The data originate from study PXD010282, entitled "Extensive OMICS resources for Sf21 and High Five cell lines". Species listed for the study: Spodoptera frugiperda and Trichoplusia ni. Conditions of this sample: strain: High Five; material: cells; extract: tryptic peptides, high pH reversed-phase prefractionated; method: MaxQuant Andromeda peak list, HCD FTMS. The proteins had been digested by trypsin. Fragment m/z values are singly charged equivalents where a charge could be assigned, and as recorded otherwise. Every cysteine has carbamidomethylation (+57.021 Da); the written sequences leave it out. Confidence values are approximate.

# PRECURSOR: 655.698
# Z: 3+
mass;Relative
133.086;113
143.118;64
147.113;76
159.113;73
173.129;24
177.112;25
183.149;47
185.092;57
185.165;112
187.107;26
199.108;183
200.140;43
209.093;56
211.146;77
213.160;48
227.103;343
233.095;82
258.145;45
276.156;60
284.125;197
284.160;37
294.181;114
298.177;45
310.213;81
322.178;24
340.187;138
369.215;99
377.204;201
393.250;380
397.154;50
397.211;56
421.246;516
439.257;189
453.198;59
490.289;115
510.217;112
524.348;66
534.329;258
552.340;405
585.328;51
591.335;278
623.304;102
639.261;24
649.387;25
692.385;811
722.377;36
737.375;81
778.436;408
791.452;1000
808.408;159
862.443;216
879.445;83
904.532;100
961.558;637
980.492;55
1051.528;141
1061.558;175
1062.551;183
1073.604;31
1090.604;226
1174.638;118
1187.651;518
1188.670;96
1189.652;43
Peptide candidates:
1. EPLVLPEPEGIVTTLTEK, 99%
Modified residues: none
Calculated mass: 1964.0718 Da
Backbone bonds with an ion: 16 of 17
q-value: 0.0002
Taxon: Trichoplusia ni
Neutral mass: 1964.072 Da
Peak identities:
* 147.113 = y1
* 183.149 = int. PL-CO
* 185.165 = int. LV-CO
* 199.108 = a2
* 209.093 = b2-H2O
* 211.146 = int. PL
* 213.160 = int. LV
* 227.103 = b2
* 258.145 = y2-H2O
* 276.156 = y2
* 284.125 = int. PEG
* 310.213 = int. PLV
* 322.178 = b3-H2O
* 340.187 = b3
* 377.204 = y3
* 397.211 = int. PEGI
* 421.246 = b4-H2O
* 439.257 = b4
* 453.198 = int. PEPE
* 490.289 = y4
* 510.217 = int. PEPEG
* 524.348 = a5
* 534.329 = b5-H2O
* 552.340 = b5
* 585.328 = y11-H2O++
* 591.335 = y5
* 623.304 = int. PEPEGI
* 649.387 = b6
* 692.385 = y6
* 778.436 = b7
* 791.452 = y7
* 904.532 = y8
* 961.558 = y9
* 1061.558 = b10
* 1090.604 = y10
* 1174.638 = b11
* 1187.651 = y11